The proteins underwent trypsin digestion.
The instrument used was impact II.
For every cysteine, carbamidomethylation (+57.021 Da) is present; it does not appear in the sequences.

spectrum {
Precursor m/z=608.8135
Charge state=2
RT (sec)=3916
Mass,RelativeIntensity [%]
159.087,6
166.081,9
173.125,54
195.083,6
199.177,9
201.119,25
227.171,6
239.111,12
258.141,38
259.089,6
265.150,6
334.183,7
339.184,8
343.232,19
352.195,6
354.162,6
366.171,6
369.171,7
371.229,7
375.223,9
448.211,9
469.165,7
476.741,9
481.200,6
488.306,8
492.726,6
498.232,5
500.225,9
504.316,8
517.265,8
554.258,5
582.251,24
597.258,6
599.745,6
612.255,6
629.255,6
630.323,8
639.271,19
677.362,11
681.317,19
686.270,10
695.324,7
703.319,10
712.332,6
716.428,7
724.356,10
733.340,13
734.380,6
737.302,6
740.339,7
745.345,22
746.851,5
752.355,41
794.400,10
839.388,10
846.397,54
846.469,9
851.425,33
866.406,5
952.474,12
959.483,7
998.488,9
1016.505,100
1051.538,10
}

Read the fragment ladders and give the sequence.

The precursor is at m/z 608.8135, its charge is 2+, and its neutral mass is 1215.612 Da.

The y ions, taken from the C-terminus, build up from water plus a proton (19.018):
y2 265.150: +246.132 = a gap consistent with F + V
y ion 630.323: +365.173 = an unread stretch
y ion 745.345: +115.022 = D
y ion 846.397: +101.052 = T
y ion 959.483: +113.086 = L/I
y ion 1016.505: +57.022 = G
Gap between the last y ion and the whole peptide (MH+): 200.11 = a gap consistent with L/I + S, or T + V

Take a proton (1.007) as the start and read the b series from the N-terminus:
b ion 258.141: +257.134 = a gap consistent with A + W, or E + K, or R + T
b ion 371.229: +113.088 = L/I
b ion 839.388: +468.159 = an unread stretch
b ion 952.474: +113.086 = L/I
b ion 1051.538: +99.064 = V
From the last b ion to the whole peptide (MH+ - H2O): 147.07 = F

The complement of y 630.323 lies 252.08 from b 839.388: a gap consistent with D + H

The steps fix [200.11]GLTD[252.08]LVF, where a mass stands for residues that they leave open. I and L are not distinguished.

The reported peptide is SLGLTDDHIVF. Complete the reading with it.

- SL: calculated 200.116, observed 200.11
- DH: calculated 252.086, observed 252.08
Calculated mass 1215.614 Da; observed 1215.612 Da.

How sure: near certain
Identified fragments:
* 1016.505 = y9
* 846.397 = y7
* 258.141 = b3
* 745.345 = y6
* 343.232 = a4
* 952.474 = b9
* 839.388 = b8
* 1051.538 = b10
* 476.741 = b9++
* 998.488 = y9-H2O
* 630.323 = y5
* 517.265 = b10-H2O++
* 371.229 = b4
* 469.165 = int(TDDH)
* 959.483 = y8
* 481.200 = int(DDHI)
* 265.150 = y2